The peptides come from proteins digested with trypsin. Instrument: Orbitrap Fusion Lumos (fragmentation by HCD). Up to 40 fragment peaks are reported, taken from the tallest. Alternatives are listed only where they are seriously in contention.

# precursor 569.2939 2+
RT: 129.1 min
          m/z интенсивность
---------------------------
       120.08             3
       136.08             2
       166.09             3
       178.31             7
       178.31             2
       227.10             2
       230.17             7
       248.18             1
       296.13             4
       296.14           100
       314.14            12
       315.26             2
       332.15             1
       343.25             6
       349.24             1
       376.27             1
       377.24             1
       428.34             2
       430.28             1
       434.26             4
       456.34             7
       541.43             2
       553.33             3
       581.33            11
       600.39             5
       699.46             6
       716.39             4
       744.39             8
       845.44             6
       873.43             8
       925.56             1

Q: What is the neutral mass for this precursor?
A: 1136.573 Da, where the mass equals 2 times (m/z − 1.00728).

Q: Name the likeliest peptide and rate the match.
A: {"[TMT6plex]-FGFYEVF": "near certain"}

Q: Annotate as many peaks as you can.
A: imm F = 120.08, imm Y = 136.08, y1 = 166.09, cleaved tag = 230.17, a1 = 349.24, b1 = 377.24, b2 = 434.26, a3 = 553.33, b3 = 581.33, a4 = 716.39, b4 = 744.39, a5 = 845.44, b5 = 873.43

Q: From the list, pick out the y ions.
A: y1.

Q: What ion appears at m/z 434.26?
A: m/z 434.26 is assigned as b2, that is, the first 2 residues (FG), charge 1+.

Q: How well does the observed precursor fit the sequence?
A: Using the theoretical m/z of 569.2945, one obtains an error of -1.1 ppm.

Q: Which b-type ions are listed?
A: b1, b2, b3, b4 and b5.